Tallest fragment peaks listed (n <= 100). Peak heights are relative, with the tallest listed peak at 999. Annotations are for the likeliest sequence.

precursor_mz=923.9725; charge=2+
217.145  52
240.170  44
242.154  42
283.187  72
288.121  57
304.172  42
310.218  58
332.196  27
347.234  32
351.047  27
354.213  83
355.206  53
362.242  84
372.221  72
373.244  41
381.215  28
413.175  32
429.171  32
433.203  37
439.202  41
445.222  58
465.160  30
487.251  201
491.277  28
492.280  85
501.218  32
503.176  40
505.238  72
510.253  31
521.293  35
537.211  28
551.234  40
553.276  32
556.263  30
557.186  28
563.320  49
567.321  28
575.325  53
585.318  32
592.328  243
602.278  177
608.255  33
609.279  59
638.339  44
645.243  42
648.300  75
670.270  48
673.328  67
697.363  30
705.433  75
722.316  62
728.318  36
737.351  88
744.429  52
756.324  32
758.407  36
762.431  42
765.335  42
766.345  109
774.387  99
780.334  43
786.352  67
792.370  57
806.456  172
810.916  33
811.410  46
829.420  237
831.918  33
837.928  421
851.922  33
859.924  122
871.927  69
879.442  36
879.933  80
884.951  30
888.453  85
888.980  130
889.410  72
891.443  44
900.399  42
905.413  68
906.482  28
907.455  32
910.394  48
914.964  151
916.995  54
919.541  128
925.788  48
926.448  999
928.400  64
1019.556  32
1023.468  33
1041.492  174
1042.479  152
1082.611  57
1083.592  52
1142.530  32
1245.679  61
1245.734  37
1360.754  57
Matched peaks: 362.242 -> y3 +SKK, 491.277 -> y4 +E, 592.328 -> y5 +T, 806.456 -> y7 +TI, 919.541 -> y8 +I, 1082.611 -> y9 +Y, 1245.679 -> y10 +Y, 837.928 -> y14(2+), 888.453 -> y15(2+) +T, 372.221 -> b4, 487.251 -> b5 +D, 602.278 -> b6 +D, 765.335 -> b7 +Y, 928.400 -> b8 +Y, 1041.492 -> b9 +I, 1142.530 -> b10 +T, 829.420 -> y14-NH3(2+), 879.442 -> y15-H2O(2+), 879.933 -> y15-NH3(2+), 354.213 -> b4-H2O, 910.394 -> b8-H2O, 1023.468 -> b9-H2O, 914.964 -> prec-H2O(2+), 465.160 -> internal ADDY, 557.186 -> internal DDYY
Proposed sequence: ATKADDYYITITESKK
Match confidence: 99%
Molecular formula: C82H131N19O29
Theoretical neutral mass: 1845.9360 Da
Error: -3.0 ppm
Backbone bonds with an ion: 12 of 15
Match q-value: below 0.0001

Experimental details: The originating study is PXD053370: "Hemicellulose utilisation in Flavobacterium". The biological source of the sample is Flavobacterium sp. F52. Sample details: strain: DSM2064 (UW101); material: whole cells; medium: minimal A medium with glucose. Enzymatic digestion was performed using trypsin. Data were collected on Orbitrap Fusion.